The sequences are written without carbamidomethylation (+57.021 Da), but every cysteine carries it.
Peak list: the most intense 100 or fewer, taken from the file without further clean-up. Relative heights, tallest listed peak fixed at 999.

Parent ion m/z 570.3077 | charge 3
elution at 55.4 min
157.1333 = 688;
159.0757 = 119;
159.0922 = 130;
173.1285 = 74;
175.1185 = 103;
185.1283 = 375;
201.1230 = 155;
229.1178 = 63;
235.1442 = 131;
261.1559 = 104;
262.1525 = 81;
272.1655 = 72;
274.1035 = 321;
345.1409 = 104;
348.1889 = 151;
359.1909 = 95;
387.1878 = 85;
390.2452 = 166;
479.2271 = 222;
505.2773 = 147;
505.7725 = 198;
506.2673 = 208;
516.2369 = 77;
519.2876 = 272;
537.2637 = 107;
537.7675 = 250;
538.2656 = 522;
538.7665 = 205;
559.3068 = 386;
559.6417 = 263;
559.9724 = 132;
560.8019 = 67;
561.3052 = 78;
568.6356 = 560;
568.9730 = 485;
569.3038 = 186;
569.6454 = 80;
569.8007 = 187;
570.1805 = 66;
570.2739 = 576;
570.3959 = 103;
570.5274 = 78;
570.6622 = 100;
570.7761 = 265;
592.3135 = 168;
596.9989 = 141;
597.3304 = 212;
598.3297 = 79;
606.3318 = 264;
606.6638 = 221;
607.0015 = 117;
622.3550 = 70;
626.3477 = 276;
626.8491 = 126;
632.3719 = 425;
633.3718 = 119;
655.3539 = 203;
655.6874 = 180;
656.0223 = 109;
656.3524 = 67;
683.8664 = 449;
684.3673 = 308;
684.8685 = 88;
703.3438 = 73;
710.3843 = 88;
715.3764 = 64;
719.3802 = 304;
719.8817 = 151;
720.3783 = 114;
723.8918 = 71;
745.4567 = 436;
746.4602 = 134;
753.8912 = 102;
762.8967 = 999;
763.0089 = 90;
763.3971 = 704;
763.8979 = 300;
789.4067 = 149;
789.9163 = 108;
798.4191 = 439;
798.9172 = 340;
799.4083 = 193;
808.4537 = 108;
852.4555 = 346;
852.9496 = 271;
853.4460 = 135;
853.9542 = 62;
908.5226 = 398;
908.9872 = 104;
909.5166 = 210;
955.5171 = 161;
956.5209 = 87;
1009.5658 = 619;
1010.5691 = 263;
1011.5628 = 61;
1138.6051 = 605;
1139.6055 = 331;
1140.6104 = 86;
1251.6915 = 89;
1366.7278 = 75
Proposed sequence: LASADIETYLLEKSR
Est. probability: 99%
Modified residues: none
Calculated mass: 1707.9043 Da
Precursor error: -1.8 ppm
Intensity explained: 53%
Bonds covered: 14 of 14
Neutral mass: 1707.901 Da
Fragment assignments: 157.13 (a2), 159.08 (internal AS), 175.12 (y1), 185.13 (b2), 201.12 (internal DI-CO), 229.12 (internal DI), 262.15 (y2), 274.10 (internal SAD), 345.14 (internal ASAD), 387.19 (internal SADI), 390.25 (y3), 519.29 (y4), 560.80 (y9-H2O++), 561.31 (y9-H2O++ isotope), 626.35 (y10++), 626.85 (y10++ isotope), 632.37 (y5), 633.37 (y5 isotope), 683.87 (y11++), 684.37 (y11++ isotope), 684.87 (y11++ 2nd isotope), 710.38 (y12-H2O++), 715.38 (b13-H2O++), 719.38 (y12++), 719.88 (y12++ isotope), 720.38 (y12++ 2nd isotope), 745.46 (y6), 746.46 (y6 isotope), 753.89 (y13-H2O++), 762.90 (y13++), 763.40 (y13++ isotope), 763.90 (y13++ 2nd isotope), 789.41 (y14-H2O++), 798.42 (y14++), 798.92 (y14++ isotope), 908.52 (y7), 1009.57 (y8), 1010.57 (y8 isotope), 1138.61 (y9), 1139.61 (y9 isotope), 1140.61 (y9 2nd isotope), 1251.69 (y10), 1366.73 (y11)

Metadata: Organism of origin: Mus musculus. Conditions of this sample: material: tibialis anterior muscle (pooled); extract: diGly (K-ε-GG) ubiquitin remnant peptide enrichment. Cleaved with trypsin. The fragmentation method was HCD, and the measurements were made on Orbitrap Fusion Lumos.